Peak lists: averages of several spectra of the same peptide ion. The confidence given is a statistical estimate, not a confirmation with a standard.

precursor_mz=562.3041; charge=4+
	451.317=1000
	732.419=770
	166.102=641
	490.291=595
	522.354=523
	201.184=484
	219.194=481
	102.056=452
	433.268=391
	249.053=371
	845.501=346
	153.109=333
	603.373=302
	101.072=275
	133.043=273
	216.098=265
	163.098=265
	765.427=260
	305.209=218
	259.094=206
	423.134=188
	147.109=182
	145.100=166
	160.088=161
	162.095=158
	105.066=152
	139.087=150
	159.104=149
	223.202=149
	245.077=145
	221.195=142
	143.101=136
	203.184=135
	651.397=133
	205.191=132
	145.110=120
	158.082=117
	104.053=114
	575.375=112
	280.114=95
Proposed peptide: [+304.2054]-QGLEIISQC[+57.0215]FDEAK[+304.2054]
Posterior probability: 99%
Chemical formula: C84[13C]14H160N24[15N]2O31S
Cleavages seen: 8 of 13
From protein: 4-aminobutyrate aminotransferase GabT (gabT, P22256)
Location: 412-425
Residues the ladder does not order: I6-D11
Assignments: imm(Q) at 101.072, imm(E) at 102.056, imm(C(cam)) at 133.043, cleaved tag at 305.209, int. C[+57.0215]FD at 423.134, b1 at 433.268, y1 at 451.317, b2 at 490.291, y2 at 522.354, a3 at 575.375, b3 at 603.373, y3 at 651.397, b4 at 732.419, b5 at 845.501

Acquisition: The sample analysed here came from Escherichia coli. MS2 fragmentation method: HCD.